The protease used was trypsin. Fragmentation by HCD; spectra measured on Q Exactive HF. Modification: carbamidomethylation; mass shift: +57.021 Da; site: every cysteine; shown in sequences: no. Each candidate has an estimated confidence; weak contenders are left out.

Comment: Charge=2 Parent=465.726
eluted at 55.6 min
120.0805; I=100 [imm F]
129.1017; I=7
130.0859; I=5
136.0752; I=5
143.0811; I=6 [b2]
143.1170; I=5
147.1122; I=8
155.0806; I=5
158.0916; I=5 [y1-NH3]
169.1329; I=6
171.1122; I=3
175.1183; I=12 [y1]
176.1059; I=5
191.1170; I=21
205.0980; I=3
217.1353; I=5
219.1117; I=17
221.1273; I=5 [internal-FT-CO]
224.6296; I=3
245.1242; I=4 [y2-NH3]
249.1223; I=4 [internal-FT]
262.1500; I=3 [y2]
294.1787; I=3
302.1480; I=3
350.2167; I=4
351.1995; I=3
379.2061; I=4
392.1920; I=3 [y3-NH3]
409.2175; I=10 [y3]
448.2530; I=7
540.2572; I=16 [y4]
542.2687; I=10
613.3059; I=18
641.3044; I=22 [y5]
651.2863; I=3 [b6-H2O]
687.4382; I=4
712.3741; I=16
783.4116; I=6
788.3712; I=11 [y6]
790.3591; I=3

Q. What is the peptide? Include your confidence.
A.
1. AAFTMFSR, 99%
Another precursor seems to contribute: FAVAYGFR [z=2] - b2 = 219.1117 | y3 = 379.2061 | y4 = 542.2687 | y5 = 613.3059 | y6 = 712.3741 | y7 = 783.4116